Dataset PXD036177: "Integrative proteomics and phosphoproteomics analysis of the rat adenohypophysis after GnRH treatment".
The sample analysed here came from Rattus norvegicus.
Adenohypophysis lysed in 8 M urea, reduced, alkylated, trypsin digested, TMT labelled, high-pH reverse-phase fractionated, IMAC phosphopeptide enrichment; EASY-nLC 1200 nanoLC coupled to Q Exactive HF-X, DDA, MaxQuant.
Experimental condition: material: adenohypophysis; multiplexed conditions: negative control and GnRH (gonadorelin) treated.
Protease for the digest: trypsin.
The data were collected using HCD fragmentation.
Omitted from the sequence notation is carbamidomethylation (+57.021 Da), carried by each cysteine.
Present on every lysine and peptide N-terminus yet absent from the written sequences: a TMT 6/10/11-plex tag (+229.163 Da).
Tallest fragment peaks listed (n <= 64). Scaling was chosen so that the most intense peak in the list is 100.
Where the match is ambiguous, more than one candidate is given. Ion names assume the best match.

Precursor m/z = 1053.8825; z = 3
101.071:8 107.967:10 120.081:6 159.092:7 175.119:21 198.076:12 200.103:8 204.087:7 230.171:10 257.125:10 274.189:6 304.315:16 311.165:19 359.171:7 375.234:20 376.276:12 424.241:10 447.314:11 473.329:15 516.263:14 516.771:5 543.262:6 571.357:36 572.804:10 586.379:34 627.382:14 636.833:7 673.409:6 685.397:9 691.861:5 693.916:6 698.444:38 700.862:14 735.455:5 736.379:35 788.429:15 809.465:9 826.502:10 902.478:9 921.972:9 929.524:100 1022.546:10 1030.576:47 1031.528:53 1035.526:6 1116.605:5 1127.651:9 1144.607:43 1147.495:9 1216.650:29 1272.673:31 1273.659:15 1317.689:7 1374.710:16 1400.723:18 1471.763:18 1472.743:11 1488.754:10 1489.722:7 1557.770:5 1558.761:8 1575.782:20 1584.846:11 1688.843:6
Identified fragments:
- 175.119: y1 +R
- 274.189: y2 +V
- 375.234: y3 +T
- 571.357: y5 +PV
- 685.397: y6 +N
- 929.524: y8 +PF
- 1030.576: y9 +T
- 1216.650: y10 +W
- 1317.689: y11 +T
- 1374.710: y12 +G
- 1488.754: y13 +N
- 1575.782: y14 +S
- 1688.843: y15 +L
- 586.379: b4
- 673.409: b5 +S
- 788.429: b6 +D
- 902.478: b7 +N
- 1031.528: b8 +E
- 1144.607: b9 +L
- 1272.673: b10 +Q
- 1400.723: b11 +Q
- 1471.763: b12 +A
- 1584.846: b13 +L
- 736.379: y13-NH3(2+)
- 1557.770: y14-H2O
- 1558.761: y14-NH3
- 1116.605: a9
- 200.103: int. QA
- 257.125: int. QQ
- 359.171: int. PFN
- 101.071: imm Q
- 120.081: imm F
- 159.092: imm W
- 230.171: intact tag
Likeliest peptide: SGVISDNELQQALSNGTWTPFNPVTVR - confident, 99%
Modified residues: only the fixed ones; Formula: C136[13C]4H220N37[15N]O45; Calculated mass: 3158.6199 Da; Precursor error: +1.8 ppm; Backbone bonds with an ion: 21 of 26; Precursor neutral mass: 3158.626 Da; Order not shown by the fragments: S1-I4, P20-F21, P23-V24